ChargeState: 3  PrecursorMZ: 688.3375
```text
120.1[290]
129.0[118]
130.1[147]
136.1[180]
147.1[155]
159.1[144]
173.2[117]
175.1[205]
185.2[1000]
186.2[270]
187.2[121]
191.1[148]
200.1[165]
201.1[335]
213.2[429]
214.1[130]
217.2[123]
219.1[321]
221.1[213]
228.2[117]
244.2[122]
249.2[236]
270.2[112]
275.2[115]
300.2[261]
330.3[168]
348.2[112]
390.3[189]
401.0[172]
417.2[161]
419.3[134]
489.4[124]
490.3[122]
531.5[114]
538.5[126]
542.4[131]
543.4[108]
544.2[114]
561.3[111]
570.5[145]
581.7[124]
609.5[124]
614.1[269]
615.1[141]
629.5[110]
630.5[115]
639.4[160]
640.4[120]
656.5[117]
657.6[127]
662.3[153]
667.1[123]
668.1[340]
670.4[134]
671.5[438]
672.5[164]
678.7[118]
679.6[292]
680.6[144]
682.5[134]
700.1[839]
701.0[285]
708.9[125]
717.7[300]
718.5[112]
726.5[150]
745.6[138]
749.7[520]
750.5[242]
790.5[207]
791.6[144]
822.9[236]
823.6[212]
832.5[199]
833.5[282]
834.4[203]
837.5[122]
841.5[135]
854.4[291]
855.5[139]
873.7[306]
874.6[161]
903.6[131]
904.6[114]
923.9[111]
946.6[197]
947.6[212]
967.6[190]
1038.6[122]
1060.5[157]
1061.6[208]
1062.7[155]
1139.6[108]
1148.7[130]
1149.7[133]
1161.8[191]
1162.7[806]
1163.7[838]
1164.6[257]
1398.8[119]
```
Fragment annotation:
- y1 +R, 175.1
- y5, 726.5
- y6 +Q, 854.4
- y7 +I, 967.6
- y8 +A, 1038.6
- y9 +T, 1139.6
- y9 2+, 570.5
- y10 2+ +S, 614.1
- y11 2+ +N(+0.98), 671.5
- y12 +G, 1398.8
- y12 2+, 700.1
- y13 2+ +V, 749.7
- y14 2+ +F, 822.9
- y15 2+ +T, 873.7
- b2 +MS, 219.1
- b4 +VT, 419.3
- b2-H2O, 201.1
- b3-H2O, 300.2
- a2, 191.1
- prec-H2O 3+, 682.5
- Imm-F, 120.1
- y6 isotope, 855.5
ID: MSVTFVGN(+0.98)STAIQEM(+15.99)FKR
Certainty: 0.95
Theoretical neutral mass: 2061.9863 Da | Intensity explained: 28% | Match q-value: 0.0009 | Protein's organism: Toxoplasma gondii | Observed mass: 2061.991 Da

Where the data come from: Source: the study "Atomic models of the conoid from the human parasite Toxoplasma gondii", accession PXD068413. Species: Toxoplasma gondii. Enzymatic digestion was performed using trypsin. Instrument used: Orbitrap Eclipse. Fragments were measured at unit resolution, so match them within 0.5 m/z.